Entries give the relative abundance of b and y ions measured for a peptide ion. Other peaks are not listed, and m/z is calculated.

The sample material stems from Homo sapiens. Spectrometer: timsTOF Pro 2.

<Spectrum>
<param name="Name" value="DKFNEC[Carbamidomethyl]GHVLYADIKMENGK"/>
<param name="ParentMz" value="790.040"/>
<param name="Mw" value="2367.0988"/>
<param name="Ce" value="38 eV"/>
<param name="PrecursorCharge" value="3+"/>
<peak_mz>318.177 391.198 447.220 494.701 505.241 544.235 578.260 584.787 600.777 634.283 682.309 706.355 717.827 775.341 787.903 819.439 831.883 851.335 867.919 934.466 961.450 988.394 989.461 1005.503 1062.996 1087.463 1168.567 1200.547 1281.651 1549.674</peak_mz>
<int>77 63 64 49 61 59 61 56 67 41 52 50 43 7 73 35 49 44 66 39 68 80 77 37 100 55 69 27 48 33</int>
<label>"y3" "b3" "y4" "b8++" "b4" "b9++" "y5" "y10++" "b10++" "b5" "b11++" "y6" "b12++" "b13++" "y14++" "y7" "b14++" "b7" "y15++" "y8" "b16++" "b8" "y17++" "y9" "y18++" "b9" "y10" "b10" "y11" "b13"</label>
</Spectrum>

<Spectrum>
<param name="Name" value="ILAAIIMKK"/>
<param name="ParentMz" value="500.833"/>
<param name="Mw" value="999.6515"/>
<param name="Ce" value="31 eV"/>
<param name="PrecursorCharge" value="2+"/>
<peak_mz>227.175 275.208 369.250 406.248 482.334 519.332 632.416 703.453 774.491 887.575</peak_mz>
<int>16 26 18 22 23 17 32 22 100 18</int>
<label>"b2" "y2" "b4" "y3" "b5" "y4" "y5" "y6" "y7" "y8"</label>
</Spectrum>

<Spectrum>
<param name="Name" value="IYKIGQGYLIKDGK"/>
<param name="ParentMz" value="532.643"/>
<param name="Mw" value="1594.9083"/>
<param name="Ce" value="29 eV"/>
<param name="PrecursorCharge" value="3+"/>
<peak_mz>319.161 447.256 447.258 560.340 596.340 660.388 673.424 741.919 760.435 893.509 923.499 1021.568 1036.583 1078.589 1191.673</peak_mz>
<int>54 21 56 43 56 100 64 82 31 32 13 25 6 41 22</int>
<label>"y3" "y4" "y8++" "y5" "y11++" "y12++" "y6" "y13++" "b7" "y8" "b8" "y9" "b9" "y10" "y11"</label>
</Spectrum>

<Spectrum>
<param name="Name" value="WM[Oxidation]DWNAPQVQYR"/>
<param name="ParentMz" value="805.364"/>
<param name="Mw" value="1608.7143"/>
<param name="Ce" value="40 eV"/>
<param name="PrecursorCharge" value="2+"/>
<peak_mz>466.241 693.368 790.421 861.458 975.501 1144.488 1161.580 1276.607</peak_mz>
<int>41 86 52 66 26 10 100 89</int>
<label>"y3" "y5" "y6" "y7" "y8" "b9" "y9" "y10"</label>
</Spectrum>

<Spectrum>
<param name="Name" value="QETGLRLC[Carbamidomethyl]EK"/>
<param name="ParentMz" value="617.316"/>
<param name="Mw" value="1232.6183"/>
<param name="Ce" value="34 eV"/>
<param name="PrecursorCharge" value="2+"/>
<peak_mz>276.155 359.156 436.186 549.270 685.363 798.447 818.455 875.477 958.477 976.524 1087.520 1105.567</peak_mz>
<int>72 50 52 74 55 35 81 54 76 100 47 41</int>
<label>"y2" "b3" "y3" "y4" "b6" "b7" "y6" "y7" "b8" "y8" "b9" "y9"</label>
</Spectrum>

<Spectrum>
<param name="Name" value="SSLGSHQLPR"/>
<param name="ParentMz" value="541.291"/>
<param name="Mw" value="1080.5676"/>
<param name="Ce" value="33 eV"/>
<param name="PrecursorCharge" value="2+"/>
<peak_mz>272.172 385.256 513.314 569.268 650.373 697.326 737.405 794.427 810.410 907.511 994.543</peak_mz>
<int>100 38 33 30 79 29 53 69 27 62 33</int>
<label>"y2" "y3" "y4" "b6" "y5" "b7" "y6" "y7" "b8" "y8" "y9"</label>
</Spectrum>

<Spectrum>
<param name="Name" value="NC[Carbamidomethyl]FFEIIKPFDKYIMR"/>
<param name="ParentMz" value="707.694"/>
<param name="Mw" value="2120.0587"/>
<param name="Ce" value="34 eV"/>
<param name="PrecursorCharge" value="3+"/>
<peak_mz>275.081 306.159 422.149 535.279 569.218 582.307 599.326 655.868 698.260 712.410 776.931 811.344 850.466 924.000 924.428 972.497 1069.550 1197.645 1310.729</peak_mz>
<int>80 49 70 88 64 39 63 68 100 66 39 33 67 67 58 18 62 42 47</int>
<label>"b2" "y2" "b3" "y8++" "b4" "y4" "y9++" "y10++" "b5" "y11++" "y12++" "b6" "y13++" "y14++" "b7" "y7" "y8" "y9" "y10"</label>
</Spectrum>

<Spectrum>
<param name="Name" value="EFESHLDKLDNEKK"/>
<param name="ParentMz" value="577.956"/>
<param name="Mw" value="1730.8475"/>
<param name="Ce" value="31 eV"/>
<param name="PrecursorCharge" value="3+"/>
<peak_mz>518.293 633.320 663.854 664.810 728.376 746.404 793.378 801.910 986.458 989.526</peak_mz>
<int>35 48 67 41 45 46 100 43 26 67</int>
<label>"y4" "y5" "y11++" "b11++" "y12++" "y6" "b13++" "y13++" "b8" "y8"</label>
</Spectrum>